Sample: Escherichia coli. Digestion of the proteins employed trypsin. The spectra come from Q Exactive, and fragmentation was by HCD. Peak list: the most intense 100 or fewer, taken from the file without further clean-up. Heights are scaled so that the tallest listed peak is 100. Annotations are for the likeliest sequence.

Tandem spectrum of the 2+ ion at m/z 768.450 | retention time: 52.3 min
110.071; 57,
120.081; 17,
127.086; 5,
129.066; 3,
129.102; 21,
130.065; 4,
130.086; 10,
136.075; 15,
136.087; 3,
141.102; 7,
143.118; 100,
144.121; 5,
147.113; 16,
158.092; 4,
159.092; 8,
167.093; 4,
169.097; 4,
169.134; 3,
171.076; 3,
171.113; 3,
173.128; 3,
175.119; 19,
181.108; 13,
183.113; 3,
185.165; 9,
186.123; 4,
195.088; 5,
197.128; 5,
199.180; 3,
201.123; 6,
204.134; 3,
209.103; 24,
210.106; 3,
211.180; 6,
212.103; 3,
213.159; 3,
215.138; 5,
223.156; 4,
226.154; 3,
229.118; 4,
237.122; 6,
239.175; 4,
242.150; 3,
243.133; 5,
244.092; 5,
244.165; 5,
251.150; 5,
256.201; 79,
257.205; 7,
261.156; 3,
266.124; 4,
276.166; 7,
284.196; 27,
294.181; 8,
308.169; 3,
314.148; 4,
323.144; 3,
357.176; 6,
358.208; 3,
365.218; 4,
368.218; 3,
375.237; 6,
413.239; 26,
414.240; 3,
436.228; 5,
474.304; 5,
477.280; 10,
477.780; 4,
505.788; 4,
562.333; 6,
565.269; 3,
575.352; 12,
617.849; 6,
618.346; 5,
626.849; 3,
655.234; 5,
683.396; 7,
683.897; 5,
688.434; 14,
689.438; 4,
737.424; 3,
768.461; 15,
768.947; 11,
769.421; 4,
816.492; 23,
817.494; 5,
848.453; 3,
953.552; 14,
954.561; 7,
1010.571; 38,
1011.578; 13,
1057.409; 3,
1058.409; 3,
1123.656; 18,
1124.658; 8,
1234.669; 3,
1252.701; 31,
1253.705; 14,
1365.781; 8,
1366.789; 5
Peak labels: 175.119 [y1 +R], 276.166 [y2 +T], 375.237 [y3 +V], 474.304 [y4 +V], 575.352 [y5 +T], 688.434 [y6 +I], 816.492 [y7 +Q], 953.552 [y8 +H], 477.280 [y8^2], 1010.571 [y9 +G], 505.788 [y9^2], 1123.656 [y10 +L], 562.333 [y10^2], 1252.701 [y11 +E], 626.849 [y11^2], 1365.781 [y12 +L], 683.396 [y12^2], 171.113 [b1 +[Carbamidomethyl]-L], 284.196 [b2 +L], 413.239 [b3 +E], 848.453 [b7], 158.092 [y1-NH3], 358.208 [y3-NH3], 617.849 [y11-H2O^2], 143.118 [a1], 256.201 [a2], 167.093 [int. GH-CO], 173.128 [int. TV-CO], 183.113 [int. TV-H2O], 195.088 [int. GH], 197.128 [int. IT-H2O], 201.123 [int. TV], 215.138 [int. IT], 242.150 [int. QI], 243.133 [int. LE], 266.124 [int. HQ], 308.169 [int. LGH], 323.144 [int. GHQ], 436.228 [int. LGHQ], 110.071 [immonium H], 144.121 [a1+i], 257.205 [a2+i], 414.240 [b3+i], 477.780 [y8^2+i], 618.346 [y11-H2O^2+i], 683.897 [y12^2+i], 689.438 [y6+i], 817.494 [y7+i], 954.561 [y8+i], 1011.578 [y9+i], 1124.658 [y10+i], 1253.705 [y11+i], 1366.789 [y12+i]
Proposed sequence: [Carbamidomethyl]-LLELGHQITVVTR
Assignment confidence: fairly high
Elemental formula: C68H118N20O20
Bond coverage: 12 of 12
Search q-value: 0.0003
From protein: Epimerase family protein YfcH (yfcH, P77775)
Position in protein: 20-32
Species: Escherichia coli
Order taken from the database: none